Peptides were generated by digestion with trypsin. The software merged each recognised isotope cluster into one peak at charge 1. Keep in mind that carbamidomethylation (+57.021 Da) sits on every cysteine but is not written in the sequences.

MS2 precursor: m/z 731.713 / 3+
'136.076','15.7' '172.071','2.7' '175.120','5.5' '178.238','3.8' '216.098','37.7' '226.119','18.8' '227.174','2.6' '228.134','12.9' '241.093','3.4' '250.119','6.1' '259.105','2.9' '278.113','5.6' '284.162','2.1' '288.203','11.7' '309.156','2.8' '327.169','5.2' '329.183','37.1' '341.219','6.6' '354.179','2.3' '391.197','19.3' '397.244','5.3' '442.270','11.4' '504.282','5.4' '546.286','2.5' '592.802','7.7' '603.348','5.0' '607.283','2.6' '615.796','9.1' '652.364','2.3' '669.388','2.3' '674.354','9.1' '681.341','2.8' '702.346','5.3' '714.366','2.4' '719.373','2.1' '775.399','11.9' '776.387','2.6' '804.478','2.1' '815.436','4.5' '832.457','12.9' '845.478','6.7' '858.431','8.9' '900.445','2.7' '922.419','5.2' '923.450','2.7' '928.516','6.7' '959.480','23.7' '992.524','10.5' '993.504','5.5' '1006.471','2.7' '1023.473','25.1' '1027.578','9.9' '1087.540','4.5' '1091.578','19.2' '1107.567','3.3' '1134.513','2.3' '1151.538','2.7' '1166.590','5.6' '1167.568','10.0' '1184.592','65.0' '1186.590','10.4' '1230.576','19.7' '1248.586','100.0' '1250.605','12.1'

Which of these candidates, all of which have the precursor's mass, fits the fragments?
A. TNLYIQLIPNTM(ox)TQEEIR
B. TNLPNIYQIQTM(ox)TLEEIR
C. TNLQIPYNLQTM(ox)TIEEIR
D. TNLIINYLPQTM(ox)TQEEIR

Answer: D (TNLIINYLPQTM(ox)TQEEIR). Matched b and y ion counts: 9 for A, 5 for B, 5 for C and 15 for D.

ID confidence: 99%
Assignments:
ion	m/z
Y immonium	136.08
y1	175.12
b2	216.10
internal PQ	226.12
internal LI	227.17
internal NL	228.13
internal NY-CO	250.12
internal NY	278.11
y2	288.20
internal PQT-H2O	309.16
internal PQT	327.17
b3	329.18
internal NLI	341.22
internal INY	391.20
b4	442.27
internal IINY	504.28
y4	546.29
y10-H2O++	615.80
b6-NH3	652.36
b6	669.39
y5	674.35
y11++	681.34
y6	775.40
b7-NH3	815.44
b7	832.46
y7-CH4SO	858.43
y7	922.42
b8-NH3	928.52
y8-CH4SO	959.48
y8	1023.47
y9-CH4SO	1087.54
y9-NH3	1134.51
y9	1151.54
y10-CH4SO	1184.59
y10-H2O	1230.58
y10	1248.59